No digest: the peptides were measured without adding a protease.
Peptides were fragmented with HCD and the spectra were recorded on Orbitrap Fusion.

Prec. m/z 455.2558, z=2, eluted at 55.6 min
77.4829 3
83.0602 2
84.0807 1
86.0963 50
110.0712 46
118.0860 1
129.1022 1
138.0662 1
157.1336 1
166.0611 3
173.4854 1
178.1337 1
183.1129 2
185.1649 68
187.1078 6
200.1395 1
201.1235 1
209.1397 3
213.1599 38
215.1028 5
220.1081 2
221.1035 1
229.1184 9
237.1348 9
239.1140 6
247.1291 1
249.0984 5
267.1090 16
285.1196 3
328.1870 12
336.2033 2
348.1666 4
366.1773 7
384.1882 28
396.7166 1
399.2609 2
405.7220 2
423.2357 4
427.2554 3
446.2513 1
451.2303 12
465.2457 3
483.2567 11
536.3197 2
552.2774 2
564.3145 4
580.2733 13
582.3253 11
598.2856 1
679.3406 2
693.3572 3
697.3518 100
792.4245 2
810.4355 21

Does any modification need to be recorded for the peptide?
Negative.

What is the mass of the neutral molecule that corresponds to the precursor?
908.497 Da [(m/z − 1.00728) × 2].

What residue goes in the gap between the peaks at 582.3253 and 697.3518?
The gap equals 115.0265 and corresponds to aspartate (D), which has a residue mass of 115.0269.

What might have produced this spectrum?
VLDVVHEV
Probability: 99%

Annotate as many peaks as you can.
118.0860 = y1; 247.1291 = y2; 384.1882 = y3; 483.2567 = y4; 582.3253 = y5; 697.3518 = y6; 810.4355 = y7; 405.7220 = y7^2; 213.1599 = b2; 328.1870 = b3; 427.2554 = b4; 792.4245 = b7; 396.7166 = b7^2; 229.1184 = y2-H2O; 366.1773 = y3-H2O; 465.2457 = y4-H2O; 564.3145 = y5-H2O; 679.3406 = y6-H2O; 185.1649 = a2; 399.2609 = a4; 446.2513 = p-H2O^2; 187.1078 = int DV-CO; 209.1397 = int VH-CO; 215.1028 = int DV; 237.1348 = int VH; 239.1140 = int HE-CO; 249.0984 = int HE-H2O; 267.1090 = int HE; 336.2033 = int VVH; 451.2303 = int DVVH; 86.0963 = Imm-L/I; 110.0712 = Imm-H

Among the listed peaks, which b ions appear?
b2, b3, b4 and b7.

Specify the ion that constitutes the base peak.
m/z 697.3518, ion y6, the last 6 residues (DVVHEV), charge 1+.

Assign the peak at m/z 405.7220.
It is y7^2 at m/z 405.7220: the last 7 residues (LDVVHEV), charge 2+.

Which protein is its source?
Kalirin (KALRN, O60229), residues 507 to 514.